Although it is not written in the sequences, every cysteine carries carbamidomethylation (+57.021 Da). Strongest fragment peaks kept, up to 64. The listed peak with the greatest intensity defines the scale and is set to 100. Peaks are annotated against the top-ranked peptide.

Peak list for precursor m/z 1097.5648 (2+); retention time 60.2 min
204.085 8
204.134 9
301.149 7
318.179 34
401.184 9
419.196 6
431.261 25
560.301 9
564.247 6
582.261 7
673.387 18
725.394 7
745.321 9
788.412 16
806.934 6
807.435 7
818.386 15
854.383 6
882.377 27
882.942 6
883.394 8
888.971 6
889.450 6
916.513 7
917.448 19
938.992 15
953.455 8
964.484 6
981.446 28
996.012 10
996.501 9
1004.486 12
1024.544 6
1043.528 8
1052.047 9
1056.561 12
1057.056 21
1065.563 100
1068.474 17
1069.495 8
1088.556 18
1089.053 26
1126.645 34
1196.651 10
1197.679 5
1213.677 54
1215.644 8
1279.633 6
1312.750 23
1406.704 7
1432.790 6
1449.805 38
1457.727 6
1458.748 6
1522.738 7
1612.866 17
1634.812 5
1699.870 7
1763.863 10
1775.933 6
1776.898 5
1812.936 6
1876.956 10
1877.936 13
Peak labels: 204.134 [y2+], 318.179 [y3+], 431.261 [y4+], 560.301 [y5+], 673.387 [y6+], 788.412 [y7+], 916.513 [y8+], 1126.645 [y10+], 1213.677 [y11+], 1312.750 [y12+], 1449.805 [y13+], 725.394 [y13++], 1612.866 [y14+], 806.934 [y14++], 1775.933 [y15+], 419.196 [b4+], 582.261 [b5+], 745.321 [b6+], 882.377 [b7+], 981.446 [b8+], 1068.474 [b9+], 1406.704 [b12+], 1634.812 [b14+], 1763.863 [b15+], 1876.956 [b16+], 938.992 [b16++], 996.012 [b17++], 301.149 [y3-NH3+], 1196.651 [y11-NH3+], 1432.790 [y13-NH3+], 401.184 [b4-H2O+], 564.247 [b5-H2O+], 818.386 [b7-CH4SO+], 917.448 [b8-CH4SO+], 1004.486 [b9-CH4SO+], 1699.870 [b15-CH4SO+], 854.383 [a7+], 953.455 [a8+], 1065.563 [prec-CH4SO++], 1088.556 [prec-H2O++], 1089.053 [prec-NH3++], 807.435 [y14++ isotope]
Best hit: M[+15.9949]GLTYYHVSPLKDLEINGK (prob. 99%)
Elemental formula: C99H156N24O30S | Explained intensity: 80% | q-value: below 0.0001 | Protein: Apolipophorins (100120378, A0A7M7G5E8) | Residues: 3244-3262 | Taxon: Nasonia vitripennis | Neutral mass: 2193.115 Da | Stretches of unproven order: M1-T4, P10-L11, G18-K19

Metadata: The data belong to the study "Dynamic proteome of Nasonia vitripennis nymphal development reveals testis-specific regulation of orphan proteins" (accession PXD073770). Sample from Nasonia vitripennis. The digesting enzyme was trypsin. Acquisition instrument: Q Exactive HF.